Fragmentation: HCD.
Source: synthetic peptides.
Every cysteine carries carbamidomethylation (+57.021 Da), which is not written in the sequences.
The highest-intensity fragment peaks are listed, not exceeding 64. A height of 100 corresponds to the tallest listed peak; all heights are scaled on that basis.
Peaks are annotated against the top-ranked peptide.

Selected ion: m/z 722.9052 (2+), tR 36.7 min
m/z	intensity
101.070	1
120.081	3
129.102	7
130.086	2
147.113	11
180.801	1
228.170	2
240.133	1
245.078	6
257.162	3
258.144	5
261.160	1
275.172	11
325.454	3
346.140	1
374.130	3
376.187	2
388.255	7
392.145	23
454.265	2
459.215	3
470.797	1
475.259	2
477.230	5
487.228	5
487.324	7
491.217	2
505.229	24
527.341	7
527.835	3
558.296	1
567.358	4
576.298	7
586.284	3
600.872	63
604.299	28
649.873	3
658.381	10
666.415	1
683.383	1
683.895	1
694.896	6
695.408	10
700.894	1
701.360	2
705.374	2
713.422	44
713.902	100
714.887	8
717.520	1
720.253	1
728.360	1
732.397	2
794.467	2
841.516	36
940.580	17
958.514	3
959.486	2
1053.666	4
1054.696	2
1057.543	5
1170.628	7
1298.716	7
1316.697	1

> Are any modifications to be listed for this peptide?
No modifications to list.

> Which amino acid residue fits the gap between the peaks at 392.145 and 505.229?
Peak-to-peak difference 113.084; matches leucine or isoleucine (L/I), residue mass 113.084.

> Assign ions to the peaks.
147.113 (y1); 275.172 (y2); 388.255 (y3); 487.324 (y4); 713.422 (y6); 841.516 (y7); 940.580 (y8); 470.797 (y8(2+)); 1053.666 (y9); 527.341 (y9(2+)); 600.872 (y10(2+)); 658.381 (y11(2+)); 245.078 (b2); 392.145 (b3); 505.229 (b4); 604.299 (b5); 732.397 (b6); 1057.543 (b9); 1170.628 (b10); 1298.716 (b11); 129.102 (y1-18); 130.086 (y1-17); 257.162 (y2-18); 258.144 (y2-17); 695.408 (y6-18); 649.873 (y11-17(2+)); 374.130 (b3-18); 487.228 (b4-18); 586.284 (b5-18); 713.902 (p-18(2+)); 228.170 (VK internal); 261.160 (FL internal); 376.187 (DFL internal); 454.265 (VKPE internal); 475.259 (DFLV internal); 101.070 (Imm-Q); 120.081 (Imm-F)

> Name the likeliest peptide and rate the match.
EDFLVKPEVLQK
Confidence: 0.99

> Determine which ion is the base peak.
Ion: p-18(2+). m/z: 713.902. Corresponds to the whole peptide after loss of water.